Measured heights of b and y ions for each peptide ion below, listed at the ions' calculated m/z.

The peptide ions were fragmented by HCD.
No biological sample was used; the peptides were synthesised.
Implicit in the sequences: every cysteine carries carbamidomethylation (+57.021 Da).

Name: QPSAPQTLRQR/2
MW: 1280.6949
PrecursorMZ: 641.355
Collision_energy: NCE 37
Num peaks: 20
175.119 86 y1
226.119 55 b2
303.178 38 y2
313.151 9 b3
384.188 11 b4
449.764 83 y7++
459.279 7 y3
485.283 24 y8++
490.270 6 b9++
528.799 40 y9++
554.299 60 b10++
572.363 9 y4
577.325 100 y10++
673.410 10 y5
898.522 77 y7
969.559 15 y8
979.532 7 b9
1056.591 40 y9
1107.591 13 b10
1153.644 10 y10

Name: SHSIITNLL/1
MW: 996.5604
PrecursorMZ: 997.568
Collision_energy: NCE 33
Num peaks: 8
225.098 95 b2
245.186 3 y2
312.130 100 b3
425.214 88 b4
538.298 69 b5
639.346 16 b6
753.389 36 b7
866.473 41 b8

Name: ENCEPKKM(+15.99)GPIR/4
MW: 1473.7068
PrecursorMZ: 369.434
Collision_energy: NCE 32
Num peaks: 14
175.119 44 y1
193.132 25 y3++
221.642 5 y4++
288.203 30 y2
314.857 46 y8+++
359.207 23 y6++
385.256 52 y3
411.214 9 y10+++
423.255 31 y7++
442.277 90 y4
471.781 100 y8++
589.313 32 y5
616.318 5 y10++
717.408 27 y6

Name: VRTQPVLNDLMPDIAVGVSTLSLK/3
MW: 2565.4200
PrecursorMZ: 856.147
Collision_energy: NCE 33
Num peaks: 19
147.113 21 y1
347.229 13 y3
512.283 92 b9++
568.825 16 b10++
648.393 25 y6
650.380 26 y13++
681.404 22 b6
747.461 14 y7
794.488 12 b7
804.483 82 y8
903.551 33 y9
974.588 44 y10
1023.558 84 b9
1087.672 16 y11
1136.642 27 b10
1202.699 23 y12
1267.683 85 b11
1299.752 100 y13
1430.792 15 y14

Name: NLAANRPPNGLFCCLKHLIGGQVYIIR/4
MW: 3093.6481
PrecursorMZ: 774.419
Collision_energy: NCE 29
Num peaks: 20
175.119 9 y1
228.134 40 b2
288.203 2 y2
299.171 14 b3
466.286 5 y12+++
633.341 3 b12++
634.877 9 y11++
737.405 4 b7
768.733 14 b21+++
811.419 5 b22+++
905.520 16 y8
909.156 10 y23+++
915.497 7 y15++
932.835 35 y24+++
956.514 100 y25+++
982.491 8 b17++
989.032 4 y16++
1018.604 9 y9
1039.033 6 b18++
1131.688 7 y10

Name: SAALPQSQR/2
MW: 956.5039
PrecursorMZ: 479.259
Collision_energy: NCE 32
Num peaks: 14
159.076 37 b2
175.119 5 y1
230.114 59 b3
259.638 1 y4++
303.178 1 y2
308.164 23 y5++
343.198 2 b4
364.706 2 y6++
390.210 6 y3
518.268 6 y4
615.321 100 y5
728.405 8 y6
799.442 10 y7
870.479 1 y8

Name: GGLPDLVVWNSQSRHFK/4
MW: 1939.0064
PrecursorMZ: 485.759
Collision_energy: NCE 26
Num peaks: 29
115.050 1 b2
147.113 3 y1
228.134 8 b3
294.181 6 y2
325.187 1 b4
397.200 2 y9+++
430.223 6 y10+++
431.240 1 y3
440.214 7 b5
445.236 6 y7++
463.246 1 y11+++
502.257 31 y8++
539.283 2 y13+++
553.298 26 b6
571.634 51 y14+++
595.297 92 y9++
598.641 1 b16+++
609.328 3 y15+++
644.831 100 y10++
652.366 15 b7
674.373 2 y5
694.365 19 y11++
750.907 13 y12++
802.432 1 y6
808.421 11 y13++
856.947 1 y14++
889.464 3 y7
1003.507 3 y8
1189.586 1 y9

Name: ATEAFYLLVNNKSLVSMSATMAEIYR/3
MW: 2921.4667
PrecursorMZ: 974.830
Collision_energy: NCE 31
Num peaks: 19
173.092 29 b2
175.119 80 y1
302.135 43 b3
338.182 28 y2
373.172 43 b4
451.266 22 y3
520.240 50 b5
580.309 31 y4
651.346 63 y5
726.380 15 b13++
782.387 49 y6
796.388 30 b7
883.434 79 y7
909.472 21 b8
954.471 54 y8
1041.503 100 y9
1172.544 30 y10
1259.576 59 y11
1358.644 21 y12

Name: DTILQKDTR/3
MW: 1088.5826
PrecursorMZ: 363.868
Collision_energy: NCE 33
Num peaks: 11
175.119 22 y1
217.082 8 b2
260.148 2 y4++
276.167 100 y2
324.177 3 y5++
380.719 15 y6++
391.194 23 y3
437.261 3 y7++
519.289 36 y4
647.347 38 y5
760.431 19 y6

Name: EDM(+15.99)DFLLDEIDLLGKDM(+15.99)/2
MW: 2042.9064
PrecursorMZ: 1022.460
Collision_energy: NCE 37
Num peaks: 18
166.053 9 y1
245.077 17 b2
281.080 35 y2
392.112 11 b3
409.175 30 y3
466.197 100 y4
507.139 15 b4
579.281 37 y5
654.208 12 b5
692.365 14 y6
767.292 6 b6
807.392 15 y7
880.376 1 b7
920.476 5 y8
1049.518 4 y9
1164.545 7 y10
1277.629 7 y11
1390.713 3 y12

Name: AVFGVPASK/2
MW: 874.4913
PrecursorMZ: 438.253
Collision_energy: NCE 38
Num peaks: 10
147.113 6 y1
171.113 15 b2
201.621 1 y4++
234.145 38 y2
305.182 12 y3
375.203 1 b4
402.235 100 y4
501.303 5 y5
558.325 14 y6
705.393 10 y7

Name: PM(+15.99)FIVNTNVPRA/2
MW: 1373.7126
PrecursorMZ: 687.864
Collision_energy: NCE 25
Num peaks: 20
245.095 78 b2
246.156 2 y2
343.209 54 y3
392.164 39 b3
442.277 8 y4
505.248 42 b4
556.320 10 y5
604.316 24 b5
639.337 10 y11++
643.340 7 b11++
657.368 19 y6
718.359 6 b6
771.411 64 y7
819.407 4 b7
870.479 91 y8
933.450 4 b8
983.563 43 y9
1032.518 19 b9
1130.632 100 y10
1277.667 6 y11

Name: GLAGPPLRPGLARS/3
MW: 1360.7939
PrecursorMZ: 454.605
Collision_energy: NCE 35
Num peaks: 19
171.113 36 b2
242.150 5 b3
262.151 1 y2
299.171 1 b4
300.677 1 y6++
333.188 2 y3
378.727 2 y7++
430.261 1 b9++
435.269 4 y8++
446.272 1 y4
483.796 57 y9++
503.294 1 y5
532.322 40 y10++
560.833 64 y11++
596.352 100 y12++
600.346 27 y6
859.515 2 b9
869.532 1 y8
966.584 1 y9